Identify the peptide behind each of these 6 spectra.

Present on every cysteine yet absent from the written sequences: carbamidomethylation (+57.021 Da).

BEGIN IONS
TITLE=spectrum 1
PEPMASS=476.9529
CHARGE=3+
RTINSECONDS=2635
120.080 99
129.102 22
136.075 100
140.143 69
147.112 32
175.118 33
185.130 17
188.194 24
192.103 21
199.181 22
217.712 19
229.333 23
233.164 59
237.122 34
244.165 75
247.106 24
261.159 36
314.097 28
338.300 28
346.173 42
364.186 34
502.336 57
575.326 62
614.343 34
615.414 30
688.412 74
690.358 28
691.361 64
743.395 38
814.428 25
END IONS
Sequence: KIFILAEEQLPK - 99%
Molecular formula: C68H113N15O18
Theoretical neutral mass: 1427.8388 Da
Precursor error: -1.3 ppm
What each peak is: y1 = 147.112; y2 = 244.165; y5 = 614.343; y6 = 743.395; y7 = 814.428; b4 = 502.336; b5 = 615.414; y1-H2O = 129.102; imm F = 120.080

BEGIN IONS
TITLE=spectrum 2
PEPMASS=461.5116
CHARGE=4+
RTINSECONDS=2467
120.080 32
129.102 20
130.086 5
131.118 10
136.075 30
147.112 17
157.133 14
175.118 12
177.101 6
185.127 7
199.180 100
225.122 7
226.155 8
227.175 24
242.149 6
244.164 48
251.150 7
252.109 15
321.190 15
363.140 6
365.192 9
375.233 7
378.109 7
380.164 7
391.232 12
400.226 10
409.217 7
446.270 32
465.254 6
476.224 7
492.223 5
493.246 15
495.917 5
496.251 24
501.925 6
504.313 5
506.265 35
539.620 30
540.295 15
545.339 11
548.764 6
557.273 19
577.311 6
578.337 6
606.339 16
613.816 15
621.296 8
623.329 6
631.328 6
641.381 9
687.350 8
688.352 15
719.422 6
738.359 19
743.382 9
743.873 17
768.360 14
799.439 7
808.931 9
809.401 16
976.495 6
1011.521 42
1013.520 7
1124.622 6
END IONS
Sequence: IIIQNHLPDSAHLFPK - 99%
Molecular formula: C86H135N23O22
Theoretical neutral mass: 1842.0152 Da
Precursor error: +1.1 ppm
What each peak is: y1 = 147.112; y2 = 244.164; y3 = 391.232; y4 = 504.313; y5 = 641.381; y5^2 = 321.190; y7 = 799.439; y7^2 = 400.226; y9 = 1011.521; y9^2 = 506.265; y10 = 1124.622; y11^2 = 631.328; y12^2 = 688.352; y13^3 = 501.925; y14^2 = 808.931; y14^3 = 539.620; y15^3 = 577.311; b2 = 227.175; b6 = 719.422; y1-H2O = 129.102; y1-NH3 = 130.086; y2-H2O = 226.155; y13-H2O^2 = 743.382; y13-NH3^2 = 743.873; a2 = 199.180; internal IQ = 242.149; internal HL = 251.150; internal NH = 252.109; internal NHL = 365.192; internal QNH = 380.164; internal SAHL = 409.217; internal IQNH = 493.246; internal PDSAHL = 621.296; imm F = 120.080

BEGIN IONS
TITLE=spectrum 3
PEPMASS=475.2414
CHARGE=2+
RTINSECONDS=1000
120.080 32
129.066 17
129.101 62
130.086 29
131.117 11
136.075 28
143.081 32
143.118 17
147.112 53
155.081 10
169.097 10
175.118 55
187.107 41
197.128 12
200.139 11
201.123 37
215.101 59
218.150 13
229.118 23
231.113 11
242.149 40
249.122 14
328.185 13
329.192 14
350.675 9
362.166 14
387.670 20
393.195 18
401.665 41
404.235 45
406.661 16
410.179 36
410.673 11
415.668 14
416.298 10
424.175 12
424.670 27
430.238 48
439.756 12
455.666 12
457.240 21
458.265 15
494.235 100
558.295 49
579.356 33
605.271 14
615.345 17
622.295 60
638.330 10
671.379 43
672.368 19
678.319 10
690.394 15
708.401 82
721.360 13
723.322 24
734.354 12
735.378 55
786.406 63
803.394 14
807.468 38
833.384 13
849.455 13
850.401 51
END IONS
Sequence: VDLQTAM(ox)R - 99%
Molecular formula: C38H68N12O14S
Theoretical neutral mass: 948.4699 Da
Precursor error: -1.7 ppm
What each peak is: y1 = 175.118; y4 = 494.235; y5 = 622.295; y6 = 735.378; y7 = 850.401; b2 = 215.101; b3 = 328.185; y3-CH4SO = 329.192; y4-CH4SO = 430.238; y5-CH4SO = 558.295; y5-NH3 = 605.271; y6-CH4SO = 671.379; y7-CH4SO = 786.406; y7-NH3 = 833.384; a2 = 187.107

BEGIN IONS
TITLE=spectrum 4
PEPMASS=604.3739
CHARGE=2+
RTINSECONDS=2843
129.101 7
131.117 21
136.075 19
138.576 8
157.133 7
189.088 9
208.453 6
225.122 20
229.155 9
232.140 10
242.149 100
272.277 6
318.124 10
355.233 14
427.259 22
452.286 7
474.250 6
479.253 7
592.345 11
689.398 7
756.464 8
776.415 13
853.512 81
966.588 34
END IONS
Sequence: IQLPAAVLSAPK - 90%
Molecular formula: C56H98N14O15
Theoretical neutral mass: 1206.7336 Da
Precursor error: -0.3 ppm
What each peak is: y8 = 756.464; y9 = 853.512; y9^2 = 427.259; y10 = 966.588; b2 = 242.149; b3 = 355.233; b4 = 452.286; y1-H2O = 129.101; b2-NH3 = 225.122

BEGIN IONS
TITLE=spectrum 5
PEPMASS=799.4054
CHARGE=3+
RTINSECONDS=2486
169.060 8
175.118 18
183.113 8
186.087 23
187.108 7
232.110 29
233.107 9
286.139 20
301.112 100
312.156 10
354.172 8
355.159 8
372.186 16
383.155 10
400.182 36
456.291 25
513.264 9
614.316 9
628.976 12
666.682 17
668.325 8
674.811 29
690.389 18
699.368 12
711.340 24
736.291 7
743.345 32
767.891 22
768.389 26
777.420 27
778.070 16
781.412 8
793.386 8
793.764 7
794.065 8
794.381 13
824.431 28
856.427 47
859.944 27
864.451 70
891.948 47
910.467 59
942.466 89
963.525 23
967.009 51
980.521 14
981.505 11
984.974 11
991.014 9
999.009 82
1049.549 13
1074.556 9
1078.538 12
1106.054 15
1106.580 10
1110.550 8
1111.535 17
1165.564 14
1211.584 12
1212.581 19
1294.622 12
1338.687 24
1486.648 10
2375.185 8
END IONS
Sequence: ANDVLTAIIHGM(ox)RPEESSANVR - 90%
Molecular formula: C99H166N32O35S
Theoretical neutral mass: 2395.1914 Da
Precursor error: +1.2 ppm
What each peak is: y1 = 175.118; y12^2 = 674.811; y13^2 = 743.345; y15^2 = 856.427; y16^2 = 891.948; y17^2 = 942.466; y18^2 = 999.009; y19^3 = 699.368; y20^2 = 1106.054; b2 = 186.087; b3 = 301.112; b4 = 400.182; b5 = 513.264; b6 = 614.316; b21^2 = 1111.535; y13-CH4SO^2 = 711.340; y15-CH4SO^2 = 824.431; y16-CH4SO^2 = 859.944; y17-CH4SO^2 = 910.467; y18-CH4SO^2 = 967.009; b2-NH3 = 169.060; b4-NH3 = 383.155; b7-NH3 = 668.325; b8-NH3 = 781.412; a4 = 372.186; p-CH4SO^3 = 778.070; p-H2O^3 = 793.386

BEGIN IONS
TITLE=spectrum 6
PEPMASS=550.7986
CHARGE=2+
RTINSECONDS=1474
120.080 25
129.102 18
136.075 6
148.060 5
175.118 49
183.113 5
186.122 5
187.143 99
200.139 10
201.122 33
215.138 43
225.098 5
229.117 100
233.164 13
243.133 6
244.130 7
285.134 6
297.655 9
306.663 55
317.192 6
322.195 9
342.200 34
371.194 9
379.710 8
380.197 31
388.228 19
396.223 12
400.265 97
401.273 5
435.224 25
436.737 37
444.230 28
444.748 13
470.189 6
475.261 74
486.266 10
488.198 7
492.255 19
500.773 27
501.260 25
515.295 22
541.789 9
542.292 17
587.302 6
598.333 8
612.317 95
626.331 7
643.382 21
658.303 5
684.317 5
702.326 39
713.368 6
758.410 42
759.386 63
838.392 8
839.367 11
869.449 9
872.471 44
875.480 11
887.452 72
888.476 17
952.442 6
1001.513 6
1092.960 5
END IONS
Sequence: VELFHSAAAR - 99%
Molecular formula: C49H77N15O14
Theoretical neutral mass: 1099.5774 Da
Precursor error: +4.7 ppm
What each peak is: y1 = 175.118; y3 = 317.192; y4 = 388.228; y5 = 475.261; y6 = 612.317; y6^2 = 306.663; y7 = 759.386; y7^2 = 380.197; y8 = 872.471; y8^2 = 436.737; y9 = 1001.513; y9^2 = 501.260; b2 = 229.117; b3 = 342.200; b5 = 626.331; y6-H2O^2 = 297.655; y7-H2O^2 = 371.194; y9-H2O^2 = 492.255; a2 = 201.122; a5 = 598.333; p-H2O^2 = 541.789; internal EL-CO = 215.138; internal HS = 225.098; internal EL = 243.133; internal FH = 285.134; imm F = 120.080

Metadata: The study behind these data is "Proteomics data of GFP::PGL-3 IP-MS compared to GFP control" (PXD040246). Taxonomy: Caenorhabditis elegans. Cleavage enzyme: trypsin. Setup: Orbitrap Exploris 480, HCD.